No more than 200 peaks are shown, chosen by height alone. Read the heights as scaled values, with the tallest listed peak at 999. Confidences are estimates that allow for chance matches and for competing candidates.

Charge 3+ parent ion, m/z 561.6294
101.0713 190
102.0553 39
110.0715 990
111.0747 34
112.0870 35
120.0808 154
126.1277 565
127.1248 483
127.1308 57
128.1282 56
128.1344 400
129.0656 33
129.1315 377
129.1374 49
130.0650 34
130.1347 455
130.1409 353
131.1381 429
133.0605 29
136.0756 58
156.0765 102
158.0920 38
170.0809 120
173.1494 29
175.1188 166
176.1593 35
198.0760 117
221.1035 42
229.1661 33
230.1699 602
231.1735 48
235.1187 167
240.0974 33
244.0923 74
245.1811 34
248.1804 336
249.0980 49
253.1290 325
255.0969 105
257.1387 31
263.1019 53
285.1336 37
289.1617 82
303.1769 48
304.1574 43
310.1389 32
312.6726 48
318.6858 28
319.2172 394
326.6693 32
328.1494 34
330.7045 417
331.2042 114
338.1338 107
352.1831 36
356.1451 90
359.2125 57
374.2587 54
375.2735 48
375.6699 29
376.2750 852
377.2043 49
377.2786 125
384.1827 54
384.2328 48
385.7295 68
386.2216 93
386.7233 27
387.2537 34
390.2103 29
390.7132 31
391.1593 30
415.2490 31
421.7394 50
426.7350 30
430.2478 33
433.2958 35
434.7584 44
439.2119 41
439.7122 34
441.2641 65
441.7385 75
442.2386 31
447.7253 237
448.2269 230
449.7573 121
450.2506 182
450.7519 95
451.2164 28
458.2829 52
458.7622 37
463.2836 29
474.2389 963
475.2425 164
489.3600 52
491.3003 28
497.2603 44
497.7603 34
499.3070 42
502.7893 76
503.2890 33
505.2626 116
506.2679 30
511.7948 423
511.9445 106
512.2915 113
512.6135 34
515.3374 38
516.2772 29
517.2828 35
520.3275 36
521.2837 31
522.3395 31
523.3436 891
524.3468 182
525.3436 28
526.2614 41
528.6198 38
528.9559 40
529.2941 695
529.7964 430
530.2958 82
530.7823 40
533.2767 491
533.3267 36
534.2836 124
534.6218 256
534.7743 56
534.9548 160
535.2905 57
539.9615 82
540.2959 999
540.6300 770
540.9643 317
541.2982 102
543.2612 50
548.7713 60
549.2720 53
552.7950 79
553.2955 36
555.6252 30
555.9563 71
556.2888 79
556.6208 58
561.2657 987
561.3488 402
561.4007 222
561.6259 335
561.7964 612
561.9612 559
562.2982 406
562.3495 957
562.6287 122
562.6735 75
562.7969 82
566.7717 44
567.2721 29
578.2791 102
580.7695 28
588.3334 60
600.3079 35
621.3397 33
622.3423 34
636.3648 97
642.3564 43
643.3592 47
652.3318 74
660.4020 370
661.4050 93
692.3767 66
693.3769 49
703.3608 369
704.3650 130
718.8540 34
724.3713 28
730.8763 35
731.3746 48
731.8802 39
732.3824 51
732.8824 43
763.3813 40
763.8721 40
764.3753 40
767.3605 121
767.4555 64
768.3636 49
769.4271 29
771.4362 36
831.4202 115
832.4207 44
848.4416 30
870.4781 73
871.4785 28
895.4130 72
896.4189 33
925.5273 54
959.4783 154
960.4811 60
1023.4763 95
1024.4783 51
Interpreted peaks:
376.2750: y1
523.3436: y2
660.4020: y3
330.7045: y3^2
458.7622: y5^2
516.2772: y6^2
377.2043: b1
505.2626: b2
652.3318: b3
767.3605: b4
895.4130: b5
1023.4763: b6
580.7695: b7^2
771.4362: y4-17
386.2216: y4-17^2
450.2506: y5-17^2
441.2641: b2-64
588.3334: b3-64
703.3608: b4-64
831.4202: b5-64
959.4783: b6-64
540.2959: precursor-64^3
555.6252: precursor-18^3
555.9563: precursor-17^3
561.6259: precursor^3
391.1593: int. QFD
101.0713: imm(Q)
110.0715: imm(H)
120.0808: imm(F)
230.1699: intact tag
126.1277: reporter ion
127.1248: reporter ion
127.1308: reporter ion
128.1282: reporter ion
128.1344: reporter ion
129.1315: reporter ion
129.1374: reporter ion
130.1347: reporter ion
130.1409: reporter ion
131.1381: reporter ion
111.0747: imm(H) isotope
231.1735: intact tag isotope
331.2042: y3^2 isotope
377.2786: y1 isotope
386.7233: y4-17^2 isotope
450.7519: y5-17^2 isotope
506.2679: b2 isotope
524.3468: y2 isotope
540.6300: precursor-64^3 isotope
540.9643: precursor-64^3 2nd isotope
541.2982: precursor-64^3 3rd isotope
556.2888: precursor-17^3 isotope
556.6208: precursor-17^3 2nd isotope
561.9612: precursor^3 isotope
562.2982: precursor^3 2nd isotope
562.6287: precursor^3 3rd isotope
661.4050: y3 isotope
704.3650: b4-64 isotope
768.3636: b4 isotope
832.4207: b5-64 isotope
896.4189: b5 isotope
960.4811: b6-64 isotope
1024.4783: b6 isotope
Best candidate: [TMT6plex]-M[Oxidation]QFDQQHFK[TMT6plex] (very high, 99%)
Bonds covered: 8 of 8; Measured neutral mass: 1681.866 Da; Stretches of unproven order: none

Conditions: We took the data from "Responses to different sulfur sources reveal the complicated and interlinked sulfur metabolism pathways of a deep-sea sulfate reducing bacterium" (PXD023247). Material from Oceanidesulfovibrio marinus was analysed. Sample details: run type: fraction series; strain: CS1; material: cells. Digested with trypsin. Instrument used: Q Exactive Plus. Fragmentation used: HCD.